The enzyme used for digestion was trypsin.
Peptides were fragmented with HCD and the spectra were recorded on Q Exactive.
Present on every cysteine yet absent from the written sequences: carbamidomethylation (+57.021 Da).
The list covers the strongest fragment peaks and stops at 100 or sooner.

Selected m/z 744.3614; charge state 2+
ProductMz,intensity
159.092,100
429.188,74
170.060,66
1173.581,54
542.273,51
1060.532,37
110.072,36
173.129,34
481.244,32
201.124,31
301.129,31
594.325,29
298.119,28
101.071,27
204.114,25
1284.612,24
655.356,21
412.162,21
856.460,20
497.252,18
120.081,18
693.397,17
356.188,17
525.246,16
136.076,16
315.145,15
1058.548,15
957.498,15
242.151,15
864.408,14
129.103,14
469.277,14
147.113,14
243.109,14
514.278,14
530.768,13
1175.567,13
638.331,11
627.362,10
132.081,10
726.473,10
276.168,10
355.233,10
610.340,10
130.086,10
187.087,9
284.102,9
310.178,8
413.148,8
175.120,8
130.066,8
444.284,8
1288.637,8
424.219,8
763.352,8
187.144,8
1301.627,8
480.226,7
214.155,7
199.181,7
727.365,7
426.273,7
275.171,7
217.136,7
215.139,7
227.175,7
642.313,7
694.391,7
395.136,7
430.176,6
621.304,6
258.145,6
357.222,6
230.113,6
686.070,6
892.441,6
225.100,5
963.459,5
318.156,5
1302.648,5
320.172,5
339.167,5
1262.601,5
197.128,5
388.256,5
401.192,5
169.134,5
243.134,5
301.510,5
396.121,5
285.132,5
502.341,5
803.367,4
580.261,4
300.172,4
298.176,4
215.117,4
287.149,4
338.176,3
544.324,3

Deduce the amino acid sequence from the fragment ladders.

The precursor is at m/z 744.3614, its charge is 2+, and its neutral mass is 1486.708 Da.

Take water plus a proton (19.018) as the start and read the y series from the C-terminus:
y1 147.113: +128.095 = K
y2 310.178: +163.065 = Y
y3 424.219: +114.041 = N
y4 481.244: +57.025 = G
y5 594.325: +113.081 = L/I
y6 693.397: +99.072 = V
y7 856.460: +163.063 = Y
y8 957.498: +101.038 = T
y9 1058.548: +101.050 = T
y10 1173.581: +115.033 = D
y11 1301.627: +128.046 = Q
From: last y ion; to: whole peptide (MH+); difference: 186.09 = W

The b ions, taken from the N-terminus, build up from a proton (1.007):
b2 315.145: +314.138 = a gap that may be Q + W (this step gives no order)
b3 430.176: +115.031 = D

Record: peptide WQDTTYVLGNYK, matched; mass 1486.709 Da, calculated. The mass differences alone cannot distinguish L from I.

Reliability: 99%
Peak assignments: y1 = 147.113, y2 = 310.178, y3 = 424.219, y4 = 481.244, y5 = 594.325, y6 = 693.397, y7 = 856.460, y8 = 957.498, y9 = 1058.548, y10 = 1173.581, y11 = 1301.627, b2 = 315.145, b3 = 430.176, y1-H2O = 129.103, y1-NH3 = 130.086, y11-NH3 = 1284.612, y11-H2O++ = 642.313, b2-NH3 = 298.119, b3-H2O = 412.162, b3-NH3 = 413.148, a2 = 287.149, Q immonium = 101.071, Y immonium = 136.076, W immonium = 159.092